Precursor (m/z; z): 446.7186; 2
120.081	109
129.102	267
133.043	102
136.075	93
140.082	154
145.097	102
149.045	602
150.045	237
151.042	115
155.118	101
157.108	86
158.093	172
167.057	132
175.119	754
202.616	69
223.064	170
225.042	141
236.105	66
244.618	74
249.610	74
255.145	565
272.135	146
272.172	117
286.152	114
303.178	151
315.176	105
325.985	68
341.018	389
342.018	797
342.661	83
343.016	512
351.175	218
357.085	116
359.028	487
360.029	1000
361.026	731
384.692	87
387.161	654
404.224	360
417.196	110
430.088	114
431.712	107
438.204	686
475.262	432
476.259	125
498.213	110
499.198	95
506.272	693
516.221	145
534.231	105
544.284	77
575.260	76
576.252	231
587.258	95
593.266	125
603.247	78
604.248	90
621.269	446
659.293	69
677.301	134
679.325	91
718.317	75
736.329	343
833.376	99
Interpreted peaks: 175.119: y1 +R | 272.172: y2 +P | 506.272: y4 +FS | 736.329: y6 +DD | 272.135: b2 +RD | 387.161: b3 +D | 534.231: b4 +F | 621.269: b5 +S | 718.317: b6 +P | 157.108: y1-18 | 158.093: y1-17 | 255.145: y2-17 | 516.221: b4-18 | 603.247: b5-18 | 593.266: a5 | 438.204: parent-17(2+) | 120.081: Imm-F
First choice: RDDFSPR
How sure: almost certain, 99%
Lower-ranked matches: n/a
PTMs: none
Molecular formula: C37H57N13O13
Calculated mass: 891.4199 Da
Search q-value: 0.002
Protein match: E3 ubiquitin-protein ligase synoviolin (SYVN1, Q86TM6)
Protein positions: 96-102
Species: Homo sapiens
Observed mass: 891.423 Da
Peptide ends: one end was not made by the enzyme

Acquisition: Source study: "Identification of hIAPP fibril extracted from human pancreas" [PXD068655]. The specimen is from Homo sapiens. The sample: material: pancreas, extracted amyloid fibrils; extract: HFIP-treated fibrils, SDS-PAGE gel band at hIAPP size, in-gel tryptic digest. Proteins were proteolysed with trypsin. The fragmentation method was HCD, and the measurements were made on Q Exactive.